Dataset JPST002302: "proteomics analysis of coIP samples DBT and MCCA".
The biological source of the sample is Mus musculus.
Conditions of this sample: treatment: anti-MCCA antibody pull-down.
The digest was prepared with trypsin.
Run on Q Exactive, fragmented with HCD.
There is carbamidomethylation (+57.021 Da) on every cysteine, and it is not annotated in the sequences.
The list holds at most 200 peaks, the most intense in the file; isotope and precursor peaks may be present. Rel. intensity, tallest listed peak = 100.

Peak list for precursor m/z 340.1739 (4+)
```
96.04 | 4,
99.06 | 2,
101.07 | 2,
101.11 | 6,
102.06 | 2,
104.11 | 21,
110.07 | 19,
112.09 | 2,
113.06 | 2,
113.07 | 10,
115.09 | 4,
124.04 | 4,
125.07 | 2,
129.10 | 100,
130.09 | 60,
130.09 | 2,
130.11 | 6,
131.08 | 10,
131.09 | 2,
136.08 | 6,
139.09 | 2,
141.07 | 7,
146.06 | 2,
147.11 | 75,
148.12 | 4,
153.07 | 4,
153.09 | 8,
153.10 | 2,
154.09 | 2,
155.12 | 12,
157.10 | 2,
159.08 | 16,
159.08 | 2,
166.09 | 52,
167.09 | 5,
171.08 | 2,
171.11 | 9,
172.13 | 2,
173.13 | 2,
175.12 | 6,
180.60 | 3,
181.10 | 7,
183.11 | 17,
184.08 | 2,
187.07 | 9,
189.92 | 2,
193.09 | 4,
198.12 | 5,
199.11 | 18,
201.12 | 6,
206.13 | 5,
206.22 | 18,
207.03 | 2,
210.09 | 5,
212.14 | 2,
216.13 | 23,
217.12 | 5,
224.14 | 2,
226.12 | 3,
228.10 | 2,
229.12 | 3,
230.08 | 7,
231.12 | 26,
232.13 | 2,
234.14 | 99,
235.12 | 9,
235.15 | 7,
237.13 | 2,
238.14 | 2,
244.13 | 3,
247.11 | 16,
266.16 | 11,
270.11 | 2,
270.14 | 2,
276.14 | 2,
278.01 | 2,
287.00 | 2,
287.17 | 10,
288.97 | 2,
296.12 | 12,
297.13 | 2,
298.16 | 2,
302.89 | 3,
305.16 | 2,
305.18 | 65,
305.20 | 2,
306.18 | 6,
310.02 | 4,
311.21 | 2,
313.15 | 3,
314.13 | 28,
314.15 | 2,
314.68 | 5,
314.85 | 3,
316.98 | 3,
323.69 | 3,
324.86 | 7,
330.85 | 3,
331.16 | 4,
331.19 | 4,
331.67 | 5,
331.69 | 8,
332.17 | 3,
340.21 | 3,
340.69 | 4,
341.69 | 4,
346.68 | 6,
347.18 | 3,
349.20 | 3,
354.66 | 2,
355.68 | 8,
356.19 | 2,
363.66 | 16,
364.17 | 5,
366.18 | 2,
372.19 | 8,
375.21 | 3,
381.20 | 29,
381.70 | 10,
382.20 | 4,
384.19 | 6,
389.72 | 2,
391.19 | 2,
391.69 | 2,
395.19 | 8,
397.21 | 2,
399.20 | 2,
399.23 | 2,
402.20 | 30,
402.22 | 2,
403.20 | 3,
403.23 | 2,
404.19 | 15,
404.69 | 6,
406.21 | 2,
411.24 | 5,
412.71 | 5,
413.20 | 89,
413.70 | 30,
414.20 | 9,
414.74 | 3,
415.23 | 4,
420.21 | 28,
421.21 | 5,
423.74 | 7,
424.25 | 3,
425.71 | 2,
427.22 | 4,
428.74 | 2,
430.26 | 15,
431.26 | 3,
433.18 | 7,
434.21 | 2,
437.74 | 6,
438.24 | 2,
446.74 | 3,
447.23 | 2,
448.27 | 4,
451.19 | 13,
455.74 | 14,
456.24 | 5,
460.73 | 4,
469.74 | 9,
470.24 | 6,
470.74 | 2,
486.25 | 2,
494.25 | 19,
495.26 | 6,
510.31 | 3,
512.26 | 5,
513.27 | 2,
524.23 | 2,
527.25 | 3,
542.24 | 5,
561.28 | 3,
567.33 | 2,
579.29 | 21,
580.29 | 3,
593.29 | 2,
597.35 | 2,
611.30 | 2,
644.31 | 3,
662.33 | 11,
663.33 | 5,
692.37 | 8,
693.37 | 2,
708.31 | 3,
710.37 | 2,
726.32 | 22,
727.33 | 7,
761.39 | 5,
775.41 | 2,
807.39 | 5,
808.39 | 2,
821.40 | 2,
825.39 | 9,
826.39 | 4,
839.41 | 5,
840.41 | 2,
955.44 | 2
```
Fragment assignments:
  129.10 y1-H2O
  234.14 y2
  413.20 b7 2+
  147.11 y1
  305.18 y3
  130.09 y1-NH3
  402.20 y4-H2O
  413.70 b7 2+ M+1
  420.21 y4
  314.13 internal PTD
  216.13 y2-H2O
  494.25 b4-H2O
  110.07 Imm-H
  199.11 internal PT
  183.11 b2-CH4SO
  159.08 internal AS
  247.11 b2
  404.19 b7-H2O 2+
  451.19 internal HPTD
  296.12 internal PTD-H2O
  266.16 internal KH
  131.08 internal AS-CO
  287.17 y3-H2O
  469.74 b8 2+
  235.12 internal HP
  171.11 internal PT-CO
  414.20 b7 2+ M+2
  187.07 internal DA
  825.39 b7
  153.09 y3 2+
  355.68 b6 2+
  141.07 internal AS-H2O
  181.10 internal PT-H2O
  235.15 y2 M+1
  495.26 b4-H2O M+1
  306.18 y3 M+1
  346.68 b6-H2O 2+
  201.12 internal DL-CO
  130.11 y1-H2O M+1
  101.11 Imm-K
  404.69 b7-H2O 2+ M+1
  470.24 b8 2+ M+1
  761.39 b7-CH4SO
  512.26 b4
  217.12 y2-NH3
  542.24 internal PTDLD
  421.21 y4 M+1
  427.22 internal PTDL
  448.27 b4-CH4SO
  148.12 y1 M+1
  826.39 b7 M+1
  460.73 b8-H2O 2+
  347.18 b6-H2O 2+ M+1
  375.21 b3
  527.25 b9 2+
  229.12 internal DL
  403.20 y4-H2O M+1
  305.16 b5 2+
  356.19 b6 2+ M+1
  311.21 b3-CH4SO
  276.14 internal M[Oxidation]K
  513.27 b4 M+1
  297.13 internal PTD-H2O M+1
  710.37 b6
  470.74 b8 2+ M+2
  366.18 y7-H2O 2+
Proposed sequence: VM[Oxidation]KHPTDLDASK
ID confidence: 0.99
Lower-ranked matches: none
PTMs: oxidation on M2
Chemical formula: C57H96N16O20S
Theoretical neutral mass: 1356.6708 Da
Precursor error: -3.1 ppm
Bond coverage: 10 of 11
Taxon: Mus musculus
Neutral mass: 1356.666 Da
Residues whose order the peaks leave open: V1-M2